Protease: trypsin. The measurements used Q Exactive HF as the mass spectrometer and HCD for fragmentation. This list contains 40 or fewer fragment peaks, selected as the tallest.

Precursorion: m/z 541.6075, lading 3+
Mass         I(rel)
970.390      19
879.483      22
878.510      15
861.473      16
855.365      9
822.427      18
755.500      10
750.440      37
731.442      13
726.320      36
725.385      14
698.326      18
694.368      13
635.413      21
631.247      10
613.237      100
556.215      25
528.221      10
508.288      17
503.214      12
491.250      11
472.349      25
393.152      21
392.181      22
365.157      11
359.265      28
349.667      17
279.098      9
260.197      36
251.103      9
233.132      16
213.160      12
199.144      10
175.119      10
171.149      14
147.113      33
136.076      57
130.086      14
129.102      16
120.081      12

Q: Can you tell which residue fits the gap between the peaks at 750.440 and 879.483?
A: The separation is 129.043, consistent with glutamate (E) at residue mass 129.043.

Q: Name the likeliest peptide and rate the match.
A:
1) EGSHYGIEDYLVIK 99%

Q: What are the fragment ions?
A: 147.113 (y1), 260.197 (y2), 359.265 (y3), 472.349 (y4), 635.413 (y5), 750.440 (y6), 879.483 (y7), 631.247 (b6), 129.102 (y1-H2O), 130.086 (y1-NH3), 861.473 (y7-H2O), 393.152 (b4-H2O), 556.215 (b5-H2O), 613.237 (b6-H2O), 726.320 (b7-H2O), 855.365 (b8-H2O), 970.390 (b9-H2O), 213.160 (internal LV), 251.103 (internal DY-CO), 279.098 (internal DY), 392.181 (internal DYL), 491.250 (internal DYLV), 136.076 (imm Y)